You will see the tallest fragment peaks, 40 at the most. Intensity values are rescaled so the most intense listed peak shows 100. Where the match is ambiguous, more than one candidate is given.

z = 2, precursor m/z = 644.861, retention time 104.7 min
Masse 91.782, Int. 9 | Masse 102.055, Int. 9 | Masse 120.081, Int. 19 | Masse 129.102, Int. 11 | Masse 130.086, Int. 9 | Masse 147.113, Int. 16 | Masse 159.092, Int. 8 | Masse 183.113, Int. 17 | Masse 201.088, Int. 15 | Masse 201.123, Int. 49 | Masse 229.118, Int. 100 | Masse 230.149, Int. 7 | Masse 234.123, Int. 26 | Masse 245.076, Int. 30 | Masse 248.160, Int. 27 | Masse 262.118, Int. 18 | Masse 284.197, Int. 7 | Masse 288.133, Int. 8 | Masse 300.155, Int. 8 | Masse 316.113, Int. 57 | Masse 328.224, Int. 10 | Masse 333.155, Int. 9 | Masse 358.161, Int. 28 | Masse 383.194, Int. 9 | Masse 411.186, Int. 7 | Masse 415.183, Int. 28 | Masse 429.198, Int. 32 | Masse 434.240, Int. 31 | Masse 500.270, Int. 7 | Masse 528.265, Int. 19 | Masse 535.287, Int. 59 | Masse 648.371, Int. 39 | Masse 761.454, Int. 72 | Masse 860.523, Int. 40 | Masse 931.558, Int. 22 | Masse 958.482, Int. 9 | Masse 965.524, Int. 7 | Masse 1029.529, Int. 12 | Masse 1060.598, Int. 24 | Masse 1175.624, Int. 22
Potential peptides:
1) IDEAVLITWTK (confidence 99%)
Modified residues: none; Formula: C60H97N13O18; Share of listed intensity explained: 85%; Backbone bonds with an ion: 10 of 10; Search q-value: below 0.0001; From protein: Hexokinase-1 (Hk1, P17710); Protein's organism: Mus musculus; Measured neutral mass: 1287.707 Da; Residues whose order the peaks leave open: none
Interpreted peaks:
102.055	E immonium
129.102	y1-H2O
130.086	y1-NH3
147.113	y1
159.092	W immonium
201.088	internal EA
201.123	a2
229.118	b2
230.149	y2-H2O
245.076	internal DE
248.160	y2
284.197	internal AVL
288.133	internal TW
300.155	internal EAV
316.113	internal DEA
328.224	internal LIT
358.161	b3
411.186	b4-H2O
415.183	internal DEAV
429.198	b4
434.240	y3
500.270	a5
528.265	b5
535.287	y4
648.371	y5
761.454	y6
860.523	y7
931.558	y8
1060.598	y9
1175.624	y10

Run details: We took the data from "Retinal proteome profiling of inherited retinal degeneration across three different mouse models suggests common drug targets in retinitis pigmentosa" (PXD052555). The sample derives from Mus musculus. Enzymatic digestion was performed using trypsin. Instrument: Q Exactive; fragmentation: HCD.